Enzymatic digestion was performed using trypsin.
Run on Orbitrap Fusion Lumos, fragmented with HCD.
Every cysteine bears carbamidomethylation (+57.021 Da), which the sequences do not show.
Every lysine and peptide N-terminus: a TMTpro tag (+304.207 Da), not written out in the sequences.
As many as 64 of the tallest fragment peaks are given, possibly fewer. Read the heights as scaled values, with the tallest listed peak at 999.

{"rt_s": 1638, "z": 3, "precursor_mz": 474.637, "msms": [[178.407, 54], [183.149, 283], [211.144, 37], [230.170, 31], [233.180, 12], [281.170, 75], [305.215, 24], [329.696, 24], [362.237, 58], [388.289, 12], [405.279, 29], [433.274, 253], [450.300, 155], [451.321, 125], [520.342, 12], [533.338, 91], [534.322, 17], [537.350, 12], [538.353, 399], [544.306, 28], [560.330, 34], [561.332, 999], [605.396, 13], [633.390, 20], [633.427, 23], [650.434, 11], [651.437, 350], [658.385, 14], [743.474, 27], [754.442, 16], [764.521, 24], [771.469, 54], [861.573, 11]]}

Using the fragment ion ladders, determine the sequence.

Converting the precursor at m/z 474.637 (3+) to neutral mass gives 1420.889 Da.

y ions in order from the C-terminus, measured from water plus a proton (19.018):
y1 451.321: +432.303 = K(+304.21)
y2 538.353: +87.032 = S
y3 651.437: +113.084 = L/I
y4 764.521: +113.084 = L/I
y5 861.573: +97.052 = P
Between the last y ion and the whole peptide (MH+): 560.32 = possibly Q + Q, after taking off the terminal +304.21

b series, N-terminal end first, starting from the mass of a proton (1.007):
b1 362.237: +361.230 = G with the terminal +304.21
b2 433.274: +71.037 = A
b3 561.332: +128.058 = Q
b4 658.385: +97.053 = P
b5 771.469: +113.084 = L/I
Last b -> MH+ - H2O (whole peptide): 632.42 = an open gap

Assigned peptide GAQPILSK, theoretical mass 1420.890 Da. The mass differences alone cannot distinguish L from I.

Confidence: 99%
Annotated peaks: [(451.321, "y1 +K"), (538.353, "y2 +S"), (651.437, "y3 +L"), (764.521, "y4 +I"), (861.573, "y5 +P"), (362.237, "b1 +G"), (433.274, "b2 +A"), (561.332, "b3 +Q"), (658.385, "b4 +P"), (771.469, "b5 +I"), (520.342, "y2-18"), (633.427, "y3-18"), (544.306, "b3-17"), (754.442, "b5-17"), (405.279, "a2"), (533.338, "a3"), (743.474, "a5"), (183.149, "internal PI-28"), (211.144, "internal PI"), (305.215, "intact tag")]